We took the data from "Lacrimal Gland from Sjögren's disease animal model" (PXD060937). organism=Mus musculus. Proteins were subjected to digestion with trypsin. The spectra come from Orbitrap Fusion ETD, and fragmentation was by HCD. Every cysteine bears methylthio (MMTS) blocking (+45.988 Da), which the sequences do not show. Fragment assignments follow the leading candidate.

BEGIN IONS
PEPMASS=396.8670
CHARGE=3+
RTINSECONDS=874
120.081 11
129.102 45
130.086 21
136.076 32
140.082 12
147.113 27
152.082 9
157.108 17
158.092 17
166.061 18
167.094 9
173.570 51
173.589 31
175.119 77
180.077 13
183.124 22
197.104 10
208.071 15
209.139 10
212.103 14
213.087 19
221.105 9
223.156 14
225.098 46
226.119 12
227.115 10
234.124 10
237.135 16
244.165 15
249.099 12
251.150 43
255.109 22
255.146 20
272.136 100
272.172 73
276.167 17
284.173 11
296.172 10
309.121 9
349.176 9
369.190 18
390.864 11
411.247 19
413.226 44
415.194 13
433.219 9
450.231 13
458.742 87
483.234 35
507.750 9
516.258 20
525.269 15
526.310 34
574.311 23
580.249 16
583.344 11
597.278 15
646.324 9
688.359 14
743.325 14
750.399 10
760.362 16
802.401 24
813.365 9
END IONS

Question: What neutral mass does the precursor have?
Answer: 1187.579 Da, calculated as (m/z − 1.00728) × 3.

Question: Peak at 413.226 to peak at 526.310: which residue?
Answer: The difference is 113.084, which corresponds to leucine or isoleucine (L/I), residue mass 113.084.

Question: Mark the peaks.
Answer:
- y(1), 175.12
- y(2), 276.17
- y(3), 413.23
- y(4), 526.31
- y(6), 750.40
- y(7) 2+, 433.22
- b(2), 225.10
- y(1)-H2O, 157.11
- y(1)-NH3, 158.09
- y(4)-NH3 2+, 255.15
- a(2), 197.10
- a(3), 296.17
- prec-H2O 3+, 390.86

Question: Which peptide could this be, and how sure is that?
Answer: SHVDSHLHTR (prob. 99%)

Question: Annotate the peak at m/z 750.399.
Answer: The peak at m/z 750.399 is y(6): the last 6 residues (SHLHTR), charge 1+.

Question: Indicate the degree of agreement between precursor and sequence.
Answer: The mass error is -0.3 ppm, as the calculated m/z is 396.8671.